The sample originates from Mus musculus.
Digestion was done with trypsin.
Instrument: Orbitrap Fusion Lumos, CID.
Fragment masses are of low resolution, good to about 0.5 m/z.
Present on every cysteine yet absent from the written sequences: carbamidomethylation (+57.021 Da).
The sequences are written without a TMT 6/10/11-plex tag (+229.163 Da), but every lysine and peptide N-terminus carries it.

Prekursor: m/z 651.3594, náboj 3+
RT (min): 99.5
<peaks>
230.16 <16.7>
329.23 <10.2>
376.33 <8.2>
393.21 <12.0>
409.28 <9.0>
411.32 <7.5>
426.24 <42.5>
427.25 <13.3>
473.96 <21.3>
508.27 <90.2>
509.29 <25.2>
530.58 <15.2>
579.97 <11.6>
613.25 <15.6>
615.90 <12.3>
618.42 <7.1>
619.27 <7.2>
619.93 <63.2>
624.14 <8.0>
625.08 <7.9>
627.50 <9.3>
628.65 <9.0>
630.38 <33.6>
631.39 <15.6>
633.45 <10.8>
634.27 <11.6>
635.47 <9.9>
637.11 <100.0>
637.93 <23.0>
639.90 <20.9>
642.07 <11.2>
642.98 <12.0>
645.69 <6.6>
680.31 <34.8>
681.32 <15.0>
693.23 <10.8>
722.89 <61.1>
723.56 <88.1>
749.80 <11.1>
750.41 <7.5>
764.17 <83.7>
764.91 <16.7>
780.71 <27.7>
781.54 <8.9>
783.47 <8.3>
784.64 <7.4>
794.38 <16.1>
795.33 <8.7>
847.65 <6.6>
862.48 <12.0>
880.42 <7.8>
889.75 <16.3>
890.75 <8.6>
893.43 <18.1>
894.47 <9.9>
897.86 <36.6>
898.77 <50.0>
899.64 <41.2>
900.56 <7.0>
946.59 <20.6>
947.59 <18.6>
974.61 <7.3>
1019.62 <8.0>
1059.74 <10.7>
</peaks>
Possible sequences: {"YN(+0.98)GDNVIYKPPGR": 0.99}
Matched intensity: 50%
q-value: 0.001
Observed mass: 1951.056 Da
Stretches of unproven order: G3-D4, P11-G12
Peaks accounted for: 329.23 is y3 | 393.21 is b1 | 426.24 is y4 | 427.25 is y4 iso1 | 473.96 is y6++ | 508.27 is b2 | 509.29 is b2 iso1 | 530.58 is y7++ | 579.97 is y8++ | 637.11 is y9++ | 645.69 is parent-H2O+++ | 680.31 is b4 | 681.32 is b4 iso1 | 722.89 is y11++ | 764.17 is b9++ | 780.71 is y12++ | 783.47 is y5 | 794.38 is b5 | 795.33 is b5 iso1 | 880.42 is b12-H2O++ | 889.75 is b12++ | 893.43 is b6 | 894.47 is b6 iso1 | 946.59 is y6 | 1059.74 is y7